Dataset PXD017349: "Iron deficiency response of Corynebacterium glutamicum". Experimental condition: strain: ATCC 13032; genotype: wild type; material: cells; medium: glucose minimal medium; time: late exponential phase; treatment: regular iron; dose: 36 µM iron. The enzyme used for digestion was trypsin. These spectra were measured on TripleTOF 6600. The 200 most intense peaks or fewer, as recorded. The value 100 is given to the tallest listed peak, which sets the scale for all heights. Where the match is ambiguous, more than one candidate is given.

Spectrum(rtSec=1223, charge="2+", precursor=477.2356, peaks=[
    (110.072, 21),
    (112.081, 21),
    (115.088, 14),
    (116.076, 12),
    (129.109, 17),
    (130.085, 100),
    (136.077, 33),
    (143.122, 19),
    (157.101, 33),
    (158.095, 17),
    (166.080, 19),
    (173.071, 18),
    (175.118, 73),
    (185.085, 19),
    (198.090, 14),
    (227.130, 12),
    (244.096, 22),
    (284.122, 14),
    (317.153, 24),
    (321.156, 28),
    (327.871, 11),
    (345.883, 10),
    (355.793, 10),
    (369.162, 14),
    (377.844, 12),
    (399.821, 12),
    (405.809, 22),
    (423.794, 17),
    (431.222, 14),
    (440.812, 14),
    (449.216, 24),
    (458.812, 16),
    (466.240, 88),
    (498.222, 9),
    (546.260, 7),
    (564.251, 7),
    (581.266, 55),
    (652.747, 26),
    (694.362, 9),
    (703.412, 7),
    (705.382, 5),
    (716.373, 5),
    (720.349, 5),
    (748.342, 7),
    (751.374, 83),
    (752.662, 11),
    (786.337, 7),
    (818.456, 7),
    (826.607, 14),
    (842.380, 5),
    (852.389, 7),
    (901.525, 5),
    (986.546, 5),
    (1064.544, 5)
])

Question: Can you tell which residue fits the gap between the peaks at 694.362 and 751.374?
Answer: Here the gap is 57.012, a match for glycine (G) with its residue mass of 57.021.

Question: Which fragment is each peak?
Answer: 136.077 = immonium Y, 158.095 = y1-NH3, 175.118 = y1, 321.156 = y2-NH3, 449.216 = y4-NH3, 466.240 = y4, 564.251 = y5-NH3, 581.266 = y5, 694.362 = y6, 751.374 = y7

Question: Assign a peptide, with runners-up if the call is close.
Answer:
  TTGLDGAYR | firm

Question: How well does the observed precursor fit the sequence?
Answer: Computed m/z 477.2380, giving -5.0 ppm error.

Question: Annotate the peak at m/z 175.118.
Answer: m/z 175.118 represents y1, namely the last residue (R), charge 1+.